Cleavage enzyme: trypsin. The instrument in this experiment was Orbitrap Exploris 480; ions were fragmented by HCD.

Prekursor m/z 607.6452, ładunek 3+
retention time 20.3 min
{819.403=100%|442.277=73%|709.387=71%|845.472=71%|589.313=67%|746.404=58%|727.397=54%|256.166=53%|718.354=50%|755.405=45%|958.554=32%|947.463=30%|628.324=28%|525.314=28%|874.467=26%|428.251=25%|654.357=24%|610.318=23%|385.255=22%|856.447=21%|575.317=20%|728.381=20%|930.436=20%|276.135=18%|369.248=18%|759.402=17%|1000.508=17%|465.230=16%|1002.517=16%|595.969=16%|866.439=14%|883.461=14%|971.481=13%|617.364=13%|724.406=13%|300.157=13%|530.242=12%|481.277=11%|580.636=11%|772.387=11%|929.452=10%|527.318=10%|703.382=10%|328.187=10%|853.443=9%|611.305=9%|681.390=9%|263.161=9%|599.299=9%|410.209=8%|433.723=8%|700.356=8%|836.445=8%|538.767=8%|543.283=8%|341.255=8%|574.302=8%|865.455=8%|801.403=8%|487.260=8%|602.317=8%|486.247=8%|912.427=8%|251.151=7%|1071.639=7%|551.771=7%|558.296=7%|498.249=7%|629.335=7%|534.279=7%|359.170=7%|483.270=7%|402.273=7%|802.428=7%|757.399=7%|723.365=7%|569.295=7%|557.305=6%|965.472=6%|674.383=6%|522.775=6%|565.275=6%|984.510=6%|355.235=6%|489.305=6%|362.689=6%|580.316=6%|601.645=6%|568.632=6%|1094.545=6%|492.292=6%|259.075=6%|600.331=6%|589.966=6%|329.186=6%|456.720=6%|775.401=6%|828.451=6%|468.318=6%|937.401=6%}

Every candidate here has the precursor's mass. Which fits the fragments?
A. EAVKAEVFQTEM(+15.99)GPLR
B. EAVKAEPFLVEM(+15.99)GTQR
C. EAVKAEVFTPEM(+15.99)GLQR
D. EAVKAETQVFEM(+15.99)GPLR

The answer is A.

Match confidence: confident
Annotated peaks:
- FQ internal, 276.14
- b3, 300.16
- y3, 385.26
- y7^2, 410.21
- b4, 428.25
- y4, 442.28
- y8-18^2, 465.23
- b5-18, 481.28
- y5-64, 525.31
- y9-18^2, 538.77
- b10-18^2, 543.28
- y5, 589.31
- a6, 600.33
- precursor-18^3, 601.65
- b6-18, 610.32
- b6-17, 611.31
- b6, 628.32
- y6-64, 654.36
- b7-18, 709.39
- y6, 718.35
- b7, 727.40
- y7-64, 755.41
- y7-18, 801.40
- y7, 819.40
- b8-18, 856.45
- b8, 874.47
- y8-64, 883.46
- y8-18, 929.45
- y8-17, 930.44
- y8, 947.46
- b9-18, 984.51
- b9, 1002.52
- y9, 1094.55